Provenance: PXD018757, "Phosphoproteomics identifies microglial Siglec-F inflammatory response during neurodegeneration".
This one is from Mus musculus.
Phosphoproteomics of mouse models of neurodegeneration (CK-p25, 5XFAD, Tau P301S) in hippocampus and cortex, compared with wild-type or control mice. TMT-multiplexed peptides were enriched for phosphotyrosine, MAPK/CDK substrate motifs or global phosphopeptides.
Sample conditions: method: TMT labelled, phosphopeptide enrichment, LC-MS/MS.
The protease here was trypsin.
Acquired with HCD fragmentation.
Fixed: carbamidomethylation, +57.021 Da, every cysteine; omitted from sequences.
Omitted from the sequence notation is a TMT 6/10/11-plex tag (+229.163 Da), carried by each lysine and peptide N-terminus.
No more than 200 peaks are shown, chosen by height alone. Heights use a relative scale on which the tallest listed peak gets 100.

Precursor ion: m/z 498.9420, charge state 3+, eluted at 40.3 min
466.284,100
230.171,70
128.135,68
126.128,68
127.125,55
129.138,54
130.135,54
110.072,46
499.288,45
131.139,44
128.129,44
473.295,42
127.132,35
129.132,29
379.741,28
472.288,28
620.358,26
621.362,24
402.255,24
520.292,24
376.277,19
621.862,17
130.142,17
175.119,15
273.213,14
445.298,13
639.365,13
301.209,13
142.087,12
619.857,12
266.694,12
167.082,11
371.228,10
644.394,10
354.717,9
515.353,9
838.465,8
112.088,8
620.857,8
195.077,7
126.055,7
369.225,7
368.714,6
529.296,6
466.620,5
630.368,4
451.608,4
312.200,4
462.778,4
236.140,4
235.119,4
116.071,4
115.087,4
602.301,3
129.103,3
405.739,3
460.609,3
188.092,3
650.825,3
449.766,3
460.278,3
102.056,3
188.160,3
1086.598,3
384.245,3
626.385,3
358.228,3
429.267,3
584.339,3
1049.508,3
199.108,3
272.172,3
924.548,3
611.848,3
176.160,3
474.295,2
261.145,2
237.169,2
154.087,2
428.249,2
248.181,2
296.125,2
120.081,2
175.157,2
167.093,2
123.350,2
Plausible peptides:
* ATAPS[+79.9663]PERK [0.99]
Molecular formula: C56[13C]8H110N15[15N]2O21P
Monoisotopic mass: 1493.8009 Da
Precursor error: +2.2 ppm
Share of listed intensity explained: 67%
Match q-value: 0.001
Source protein: StAR-related lipid transfer protein 7, mitochondrial (Stard7, Q8R1R3)
Protein positions: 352-360
Species: Mus musculus
Precursor neutral mass: 1493.804 Da
Order not fixed by the main ion series: P4-S5, P6-E7
Annotated peaks:
- immonium E, 102.06
- immonium R-NH3, 112.09
- reporter ion, 126.13
- reporter ion, 127.13
- reporter ion, 127.13
- reporter ion, 128.13
- reporter ion, 128.14
- reporter ion, 129.13
- reporter ion, 129.14
- reporter ion, 130.14
- reporter ion, 130.14
- reporter ion, 131.14
- cleaved tag, 230.17
- y2^2, 266.69
- a1, 273.21
- b1, 301.21
- y4-NH3^2, 371.23
- y1, 376.28
- y4^2, 379.74
- b2-H2O, 384.25
- b2, 402.26
- a3, 445.30
- y6-H3PO4^2, 462.78
- prec-H3PO4^3, 466.28
- prec-H3PO4^3+i, 466.62
- b3, 473.30
- b3+i, 474.30
- y2-NH3, 515.35
- b5-H3PO4, 639.37
- y3-NH3, 644.39
- y6-H3PO4, 924.55